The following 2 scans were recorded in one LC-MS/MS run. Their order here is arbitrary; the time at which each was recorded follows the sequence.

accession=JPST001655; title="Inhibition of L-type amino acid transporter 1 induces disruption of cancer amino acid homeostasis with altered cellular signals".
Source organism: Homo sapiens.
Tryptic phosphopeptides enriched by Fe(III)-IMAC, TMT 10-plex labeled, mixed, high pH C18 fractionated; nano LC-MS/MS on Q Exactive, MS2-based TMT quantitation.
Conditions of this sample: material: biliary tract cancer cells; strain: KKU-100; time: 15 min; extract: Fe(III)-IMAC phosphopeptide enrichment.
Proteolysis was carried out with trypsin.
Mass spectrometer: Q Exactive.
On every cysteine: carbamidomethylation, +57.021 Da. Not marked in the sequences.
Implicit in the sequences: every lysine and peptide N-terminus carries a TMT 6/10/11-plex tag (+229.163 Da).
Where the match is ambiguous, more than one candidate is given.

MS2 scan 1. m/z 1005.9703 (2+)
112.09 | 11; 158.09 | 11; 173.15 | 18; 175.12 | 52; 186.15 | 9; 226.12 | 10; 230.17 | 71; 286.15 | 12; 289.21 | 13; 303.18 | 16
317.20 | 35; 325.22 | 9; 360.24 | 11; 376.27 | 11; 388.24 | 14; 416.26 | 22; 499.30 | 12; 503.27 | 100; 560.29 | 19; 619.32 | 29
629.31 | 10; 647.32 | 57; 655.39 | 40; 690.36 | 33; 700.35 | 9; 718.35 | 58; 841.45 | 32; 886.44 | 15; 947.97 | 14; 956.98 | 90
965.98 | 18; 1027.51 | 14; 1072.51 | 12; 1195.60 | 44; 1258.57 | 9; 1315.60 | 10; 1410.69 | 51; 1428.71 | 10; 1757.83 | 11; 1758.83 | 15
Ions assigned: 175.12 [y1], 303.18 [y2], 416.26 [y3], 317.20 [b1], 388.24 [b2], 503.27 [b3], 560.29 [b4], 647.32 [b5], 718.35 [b6], 886.44 [b8], 1072.51 [b10], 1258.57 [b12], 1315.60 [b13], 158.09 [y1-NH3], 286.15 [y2-NH3], 499.30 [y4-H3PO4], 655.39 [y6-H3PO4], 841.45 [y8-H3PO4], 1027.51 [y10-H3PO4], 1195.60 [y12-H3PO4], 1410.69 [y15-H3PO4], 629.31 [b5-H2O], 700.35 [b6-H2O], 289.21 [a1], 360.24 [a2], 619.32 [a5], 690.36 [a6], 956.98 [prec-H3PO4 2+], 226.12 [internal PAG], 112.09 [imm R-NH3], 230.17 [intact tag]
Likeliest peptide: SADGSAPAGEGEGVT[Phospho]LQR
Conf.: 99%
Other candidates: -
Elution time: 50.4 minutes

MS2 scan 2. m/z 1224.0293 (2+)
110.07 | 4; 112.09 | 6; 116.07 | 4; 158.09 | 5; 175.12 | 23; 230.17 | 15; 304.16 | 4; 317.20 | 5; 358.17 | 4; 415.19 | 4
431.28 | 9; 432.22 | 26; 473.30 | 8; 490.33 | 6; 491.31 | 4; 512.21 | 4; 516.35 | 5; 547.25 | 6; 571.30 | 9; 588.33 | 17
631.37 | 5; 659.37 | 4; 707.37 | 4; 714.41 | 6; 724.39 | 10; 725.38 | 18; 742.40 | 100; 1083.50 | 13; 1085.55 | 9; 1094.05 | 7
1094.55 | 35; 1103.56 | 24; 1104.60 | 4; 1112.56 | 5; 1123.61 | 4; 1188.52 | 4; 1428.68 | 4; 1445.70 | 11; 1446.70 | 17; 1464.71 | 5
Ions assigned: 175.12 [y1], 304.16 [y2], 432.22 [y3], 547.25 [y4], 317.20 [b1], 473.30 [b2], 588.33 [b3], 659.37 [b4], 158.09 [y1-NH3], 415.19 [y3-NH3], 1083.50 [y9-CH4SO], 571.30 [b3-NH3], 742.40 [b5-H3PO4], 631.37 [a4], 112.09 [imm R-NH3], 230.17 [intact tag]
Likeliest peptide: SRDAT[Phospho]PPVS[Phospho]PINM[Oxidation]EDQER
Conf.: 99%
Other candidates: -
Elution time: 49.1 minutes